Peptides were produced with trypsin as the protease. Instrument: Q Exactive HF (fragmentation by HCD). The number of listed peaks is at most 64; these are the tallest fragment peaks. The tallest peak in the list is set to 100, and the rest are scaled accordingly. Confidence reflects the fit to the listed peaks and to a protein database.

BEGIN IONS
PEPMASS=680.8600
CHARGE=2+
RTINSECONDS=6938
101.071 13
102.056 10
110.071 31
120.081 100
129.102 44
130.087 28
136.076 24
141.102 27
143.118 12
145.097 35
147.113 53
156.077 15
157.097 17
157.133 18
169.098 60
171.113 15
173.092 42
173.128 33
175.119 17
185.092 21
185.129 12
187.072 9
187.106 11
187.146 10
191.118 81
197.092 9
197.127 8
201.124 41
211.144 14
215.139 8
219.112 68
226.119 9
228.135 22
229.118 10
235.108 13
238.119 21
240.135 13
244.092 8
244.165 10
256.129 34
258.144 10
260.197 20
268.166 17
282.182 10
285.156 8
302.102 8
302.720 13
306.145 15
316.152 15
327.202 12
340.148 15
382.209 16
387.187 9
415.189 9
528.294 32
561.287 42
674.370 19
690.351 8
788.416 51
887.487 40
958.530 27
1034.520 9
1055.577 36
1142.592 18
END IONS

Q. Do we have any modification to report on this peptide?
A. No modifications to list.

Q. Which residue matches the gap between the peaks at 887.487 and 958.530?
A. Here the gap is 71.043, a match for alanine (A) with its residue mass of 71.037.

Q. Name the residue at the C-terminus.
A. K, lysine.

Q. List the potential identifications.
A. AFSPAVNIGDELK
Assignment confidence: 0.99

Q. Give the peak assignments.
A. 147.113 (y1 +K) | 260.197 (y2 +L) | 561.287 (y5 +GDE) | 674.370 (y6 +I) | 788.416 (y7 +N) | 887.487 (y8 +V) | 958.530 (y9 +A) | 1055.577 (y10 +P) | 528.294 (y10++) | 1142.592 (y11 +S) | 219.112 (b2 +AF) | 306.145 (b3 +S) | 129.102 (y1-H2O) | 130.087 (y1-NH3) | 191.118 (a2) | 141.102 (int. PA-CO) | 143.118 (int. AV-CO) | 157.097 (int. SP-CO) | 169.098 (int. PA) | 171.113 (int. AV) | 185.092 (int. SP) | 228.135 (int. NI) | 235.108 (int. FS) | 238.119 (int. SPA-H2O) | 256.129 (int. SPA) | 268.166 (int. PAV) | 285.156 (int. AVN) | 327.202 (int. VNI) | 382.209 (int. PAVN) | 102.056 (imm(E)) | 120.081 (imm(F))

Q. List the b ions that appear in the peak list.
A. b2 and b3.

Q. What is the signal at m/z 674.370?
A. That's y6 at m/z 674.370, in other words the last 6 residues (IGDELK), charge 1+.